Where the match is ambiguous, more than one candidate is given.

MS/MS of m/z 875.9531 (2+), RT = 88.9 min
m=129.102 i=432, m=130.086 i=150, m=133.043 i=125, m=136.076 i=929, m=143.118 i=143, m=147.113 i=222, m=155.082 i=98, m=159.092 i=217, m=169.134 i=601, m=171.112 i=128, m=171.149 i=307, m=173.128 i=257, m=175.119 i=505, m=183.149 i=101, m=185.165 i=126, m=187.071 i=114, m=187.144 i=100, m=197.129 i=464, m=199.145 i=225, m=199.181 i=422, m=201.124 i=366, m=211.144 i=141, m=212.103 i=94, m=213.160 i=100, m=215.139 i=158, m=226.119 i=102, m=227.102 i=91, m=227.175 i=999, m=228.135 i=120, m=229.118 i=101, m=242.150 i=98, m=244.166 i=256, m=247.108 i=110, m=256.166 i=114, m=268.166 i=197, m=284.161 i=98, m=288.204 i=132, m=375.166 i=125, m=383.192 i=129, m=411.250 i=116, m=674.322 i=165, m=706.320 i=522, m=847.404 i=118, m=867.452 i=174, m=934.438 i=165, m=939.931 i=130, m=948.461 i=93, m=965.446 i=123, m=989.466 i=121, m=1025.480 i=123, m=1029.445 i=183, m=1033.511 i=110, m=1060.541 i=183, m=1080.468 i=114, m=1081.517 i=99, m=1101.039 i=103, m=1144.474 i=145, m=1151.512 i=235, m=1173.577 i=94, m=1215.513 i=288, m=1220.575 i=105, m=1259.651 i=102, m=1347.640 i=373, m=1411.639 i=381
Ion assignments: imm Y 136.076, y1+ 175.119, a2+ 199.181, b2+ 227.175, int PVA 268.166, y2+ 288.204, int PVAD 383.192, y12-CH4SO++ 674.322, y12++ 706.320, y8-CH4SO+ 965.446, y8+ 1029.445, y9+ 1144.474, y10-CH4SO+ 1151.512, y10+ 1215.513, y12-CH4SO+ 1347.640, y12+ 1411.639
Assignment: LLIPVADGM(+15.99)NEMYLR
Assignment confidence: low
Other possibilities: LLIPVADGMNEM(+15.99)YLR, very low
Neutral mass: 1749.892 Da

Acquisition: Source organism: Homo sapiens. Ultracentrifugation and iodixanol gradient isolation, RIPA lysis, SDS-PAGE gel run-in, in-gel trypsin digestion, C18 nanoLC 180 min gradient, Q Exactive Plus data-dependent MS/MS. The peptides result from digestion with trypsin. The instrument in this experiment was Q Exactive Plus; ions were fragmented by HCD.